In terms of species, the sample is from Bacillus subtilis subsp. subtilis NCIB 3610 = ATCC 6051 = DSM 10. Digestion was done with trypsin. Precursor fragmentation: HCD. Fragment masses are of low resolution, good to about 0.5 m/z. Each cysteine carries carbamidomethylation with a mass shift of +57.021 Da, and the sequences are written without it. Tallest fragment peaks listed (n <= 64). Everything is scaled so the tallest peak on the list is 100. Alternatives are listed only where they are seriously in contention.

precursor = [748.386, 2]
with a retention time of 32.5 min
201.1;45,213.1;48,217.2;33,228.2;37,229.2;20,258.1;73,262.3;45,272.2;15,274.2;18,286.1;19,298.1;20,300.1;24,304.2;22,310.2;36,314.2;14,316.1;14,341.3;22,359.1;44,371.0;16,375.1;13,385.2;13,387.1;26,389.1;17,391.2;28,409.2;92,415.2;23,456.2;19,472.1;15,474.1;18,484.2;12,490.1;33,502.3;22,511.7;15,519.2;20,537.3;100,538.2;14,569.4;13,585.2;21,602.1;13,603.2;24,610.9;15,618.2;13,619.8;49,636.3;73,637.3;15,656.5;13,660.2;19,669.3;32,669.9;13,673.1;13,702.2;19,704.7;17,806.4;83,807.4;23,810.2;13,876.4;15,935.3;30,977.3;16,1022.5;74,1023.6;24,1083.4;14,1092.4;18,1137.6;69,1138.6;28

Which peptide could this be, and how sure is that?
SAVTDSEGIVKFDK 99%

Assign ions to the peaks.
  258.1 b3
  262.3 y2
  359.1 b4
  409.2 y3
  456.2 b5-H2O
  474.1 b5
  511.7 y9²⁺
  519.2 y4-H2O
  537.3 y4
  538.2 y4 13C
  569.4 y10²⁺
  619.8 y11²⁺
  636.3 y5
  637.3 y5 13C
  669.3 y12²⁺
  806.4 y7
  807.4 y7 13C
  935.3 y8
  1022.5 y9
  1023.6 y9 13C
  1137.6 y10
  1138.6 y10 13C